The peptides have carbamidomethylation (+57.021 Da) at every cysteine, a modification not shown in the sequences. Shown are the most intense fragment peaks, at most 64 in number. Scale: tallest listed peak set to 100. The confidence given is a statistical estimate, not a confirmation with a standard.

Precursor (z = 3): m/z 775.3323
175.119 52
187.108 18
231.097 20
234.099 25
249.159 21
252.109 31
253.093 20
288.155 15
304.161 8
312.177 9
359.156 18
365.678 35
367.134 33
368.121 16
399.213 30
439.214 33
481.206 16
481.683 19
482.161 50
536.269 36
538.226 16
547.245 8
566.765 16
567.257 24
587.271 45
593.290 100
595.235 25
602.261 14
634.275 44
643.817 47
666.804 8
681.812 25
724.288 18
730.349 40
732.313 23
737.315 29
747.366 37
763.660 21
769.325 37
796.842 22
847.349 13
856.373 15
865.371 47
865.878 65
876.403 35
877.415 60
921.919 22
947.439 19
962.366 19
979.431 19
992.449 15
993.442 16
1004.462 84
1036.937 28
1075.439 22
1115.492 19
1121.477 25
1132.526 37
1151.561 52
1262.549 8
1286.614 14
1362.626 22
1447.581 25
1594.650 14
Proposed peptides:
1. GGHDDLHDDLQEDFHGHSHR (almost certain, 99%)
PTMs: none
Error: -0.0 ppm
Share of listed intensity explained: 65%
Taxon: Homo sapiens
Marked peaks: y1 (175.119); b3-H2O (234.099); b3 (252.109); int(HD) (253.093); y2 (312.177); y6++ (365.678); b4 (367.134); int(HDD) (368.121); y3 (399.213); y7++ (439.214); int(HDDL) (481.206); b9++ (481.683); b5 (482.161); y4 (536.269); b10++ (538.226); y5 (593.290); b6 (595.235); b11++ (602.261); y11++ (681.812); b13++ (724.288); y6 (730.349); b7 (732.313); y18+++ (737.315); prec-H2O+++ (769.325); y13++ (796.842); b8 (847.349); y14-H2O++ (856.373); y14++ (865.371); y14++ 13C (865.878); y7 (877.415); y15++ (921.919); b9 (962.366); y16++ (979.431); y8 (992.449); y17++ (1036.937); b10 (1075.439); y9 (1121.477); y11 (1362.626); b13 (1447.581); b14 (1594.650)

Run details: Source organism: Homo sapiens. Nuclear extracts pulled down with allele-specific DNA baits, dimethyl labelled or label-free, digested; nanoLC-MS/MS on Q Exactive. Nuclear proteome by FASP and strong anion exchange fractionation, 4 h gradient. Experimental condition: strain: LoVo. The experiment used HCD for fragmentation.